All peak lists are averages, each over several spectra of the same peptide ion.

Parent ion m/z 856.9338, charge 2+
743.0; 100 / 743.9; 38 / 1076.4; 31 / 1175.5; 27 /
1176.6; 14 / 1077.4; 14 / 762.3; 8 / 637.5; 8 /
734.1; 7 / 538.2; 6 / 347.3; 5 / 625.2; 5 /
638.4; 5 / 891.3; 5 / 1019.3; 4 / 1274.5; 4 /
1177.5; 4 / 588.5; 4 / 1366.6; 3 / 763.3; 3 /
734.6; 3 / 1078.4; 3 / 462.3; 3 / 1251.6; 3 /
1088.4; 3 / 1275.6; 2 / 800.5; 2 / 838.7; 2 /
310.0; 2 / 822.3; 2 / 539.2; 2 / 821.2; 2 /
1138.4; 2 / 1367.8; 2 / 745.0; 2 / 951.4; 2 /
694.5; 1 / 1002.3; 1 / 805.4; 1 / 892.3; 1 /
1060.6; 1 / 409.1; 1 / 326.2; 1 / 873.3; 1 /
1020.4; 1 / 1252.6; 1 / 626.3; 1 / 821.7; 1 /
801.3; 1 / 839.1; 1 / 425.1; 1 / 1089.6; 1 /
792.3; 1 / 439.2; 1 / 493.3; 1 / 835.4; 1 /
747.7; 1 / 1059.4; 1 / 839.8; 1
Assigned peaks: y3 = 347.3 | y4 = 462.3 | y5 = 625.2 | y6 = 762.3 | y7 = 891.3 | y8 = 1019.3 | y9 = 1076.4 | y10 = 1175.5 | y10++ = 588.5 | y11 = 1274.5 | y13++ = 743.0 | y14++ = 800.5 | b5 = 538.2 | b9 = 951.4 | b10 = 1088.4 | b11 = 1251.6 | b12 = 1366.6 | b5 isotope = 539.2 | y5 isotope = 626.3 | y6 isotope = 763.3 | y7 isotope = 892.3 | y8 isotope = 1020.4 | y9 isotope = 1077.4 | b10 isotope = 1089.6 | y10 isotope = 1176.6 | b11 isotope = 1252.6 | y11 isotope = 1275.6
Rank 1: LDPLVVGQEHYDTAR (near certain)
Modifications: none
Theoretical neutral mass: 1711.8529 Da
Bonds covered: 11 of 14
Protein: ATP synthase subunit beta (atpD, P0ABB4)
Order not fixed by the main ion series: P3-L4, T13-R15

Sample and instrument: Species sampled: Escherichia coli. The fragments were produced by CID. MS2 resolution: low (0.5 m/z tolerance).